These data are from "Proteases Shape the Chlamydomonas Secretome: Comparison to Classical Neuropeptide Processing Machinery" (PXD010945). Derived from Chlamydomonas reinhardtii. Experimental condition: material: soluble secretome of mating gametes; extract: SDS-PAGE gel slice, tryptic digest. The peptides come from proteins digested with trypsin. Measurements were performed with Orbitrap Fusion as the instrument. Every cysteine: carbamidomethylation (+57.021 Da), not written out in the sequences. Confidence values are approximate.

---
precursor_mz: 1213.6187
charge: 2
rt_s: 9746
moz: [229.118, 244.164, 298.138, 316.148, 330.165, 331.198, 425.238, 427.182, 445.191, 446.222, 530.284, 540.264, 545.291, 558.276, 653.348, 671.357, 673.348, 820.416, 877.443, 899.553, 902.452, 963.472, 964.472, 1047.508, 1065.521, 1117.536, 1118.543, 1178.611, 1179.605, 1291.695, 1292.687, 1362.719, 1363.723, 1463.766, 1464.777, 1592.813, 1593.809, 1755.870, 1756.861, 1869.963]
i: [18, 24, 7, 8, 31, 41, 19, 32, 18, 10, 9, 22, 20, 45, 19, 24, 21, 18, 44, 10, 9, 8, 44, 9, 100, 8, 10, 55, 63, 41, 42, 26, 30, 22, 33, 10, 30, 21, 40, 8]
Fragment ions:
m/z 244.164: y2 +PK
m/z 331.198: y3 +S
m/z 446.222: y4 +D
m/z 545.291: y5 +V
m/z 673.348: y6 +Q
m/z 820.416: y7 +F
m/z 877.443: y8 +G
m/z 964.472: y9 +S
m/z 1065.521: y10 +T
m/z 1178.611: y11 +I
m/z 1291.695: y12 +L
m/z 1362.719: y13 +A
m/z 1463.766: y14 +T
m/z 1592.813: y15 +E
m/z 1755.870: y16 +Y
m/z 229.118: b2 +DL
m/z 316.148: b3 +S
m/z 445.191: b4 +E
m/z 558.276: b5 +L
m/z 671.357: b6 +L
m/z 963.472: b8 +YE
m/z 1047.508: y10-H2O
m/z 298.138: b3-H2O
m/z 427.182: b4-H2O
m/z 540.264: b5-H2O
m/z 653.348: b6-H2O
m/z 1117.536: b10-H2O
m/z 530.284: a5
m/z 330.165: LSE internal
m/z 1118.543: b10-H2O 13C
m/z 1179.605: y11 13C
m/z 1363.723: y13 13C
m/z 1464.777: y14 13C
m/z 1756.861: y16 13C
Peptide: DLSELLYETALITSGFQVDSPK
ID confidence: secure
Modifications: none | Share of listed intensity explained: 89% | Source protein: Heat shock protein 90C (HSP90C, Q66T67) | Position in protein: 719-740 | Residues whose order the peaks leave open: D1-L2, P21-K22